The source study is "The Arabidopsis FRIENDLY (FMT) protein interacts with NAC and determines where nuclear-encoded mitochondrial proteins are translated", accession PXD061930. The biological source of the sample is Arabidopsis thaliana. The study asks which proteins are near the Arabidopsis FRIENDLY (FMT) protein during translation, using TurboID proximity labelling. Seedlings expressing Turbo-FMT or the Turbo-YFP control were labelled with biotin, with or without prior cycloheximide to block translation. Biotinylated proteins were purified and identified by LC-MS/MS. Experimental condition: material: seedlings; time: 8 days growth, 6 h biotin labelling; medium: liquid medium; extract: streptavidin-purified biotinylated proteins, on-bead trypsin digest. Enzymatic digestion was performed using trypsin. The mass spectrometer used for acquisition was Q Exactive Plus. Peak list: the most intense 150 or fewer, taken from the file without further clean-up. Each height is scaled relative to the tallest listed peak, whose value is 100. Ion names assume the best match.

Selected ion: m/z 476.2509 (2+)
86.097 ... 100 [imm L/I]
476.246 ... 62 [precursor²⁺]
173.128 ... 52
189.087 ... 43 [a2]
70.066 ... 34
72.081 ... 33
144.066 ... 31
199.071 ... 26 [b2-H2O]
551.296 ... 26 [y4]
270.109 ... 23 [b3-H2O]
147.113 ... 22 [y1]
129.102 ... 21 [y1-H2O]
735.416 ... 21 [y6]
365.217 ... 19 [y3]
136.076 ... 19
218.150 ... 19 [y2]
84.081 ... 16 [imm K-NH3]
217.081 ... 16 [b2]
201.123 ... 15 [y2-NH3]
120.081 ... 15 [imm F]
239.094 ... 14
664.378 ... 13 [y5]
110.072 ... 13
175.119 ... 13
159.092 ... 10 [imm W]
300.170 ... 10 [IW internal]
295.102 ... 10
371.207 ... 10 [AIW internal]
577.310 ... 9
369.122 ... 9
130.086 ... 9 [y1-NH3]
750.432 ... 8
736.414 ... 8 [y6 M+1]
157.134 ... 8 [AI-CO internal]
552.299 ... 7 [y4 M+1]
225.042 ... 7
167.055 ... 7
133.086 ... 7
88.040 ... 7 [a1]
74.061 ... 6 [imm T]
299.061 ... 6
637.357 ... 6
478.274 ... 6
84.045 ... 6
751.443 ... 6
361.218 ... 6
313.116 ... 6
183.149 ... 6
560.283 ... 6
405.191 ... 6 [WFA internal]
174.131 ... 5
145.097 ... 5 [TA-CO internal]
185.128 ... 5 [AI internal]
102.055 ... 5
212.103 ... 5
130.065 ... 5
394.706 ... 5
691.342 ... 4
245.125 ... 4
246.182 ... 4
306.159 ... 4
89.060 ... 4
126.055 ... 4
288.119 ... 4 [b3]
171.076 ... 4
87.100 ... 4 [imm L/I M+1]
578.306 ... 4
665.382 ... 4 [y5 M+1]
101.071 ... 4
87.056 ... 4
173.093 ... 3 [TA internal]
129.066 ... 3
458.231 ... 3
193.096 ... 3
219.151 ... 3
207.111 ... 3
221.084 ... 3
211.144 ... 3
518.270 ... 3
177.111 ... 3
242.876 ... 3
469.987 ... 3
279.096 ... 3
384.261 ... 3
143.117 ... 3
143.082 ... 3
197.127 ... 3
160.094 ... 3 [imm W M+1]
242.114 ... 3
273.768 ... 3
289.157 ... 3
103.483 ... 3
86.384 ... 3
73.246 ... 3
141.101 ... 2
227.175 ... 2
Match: DTAIWFAK
Probability: 99%
PTMs: none; Calculated monoisotopic mass: 950.4862 Da; Cleavages seen: 6 of 7; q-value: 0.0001; Observed mass: 950.487 Da; Residues the ladder does not order: D1-T2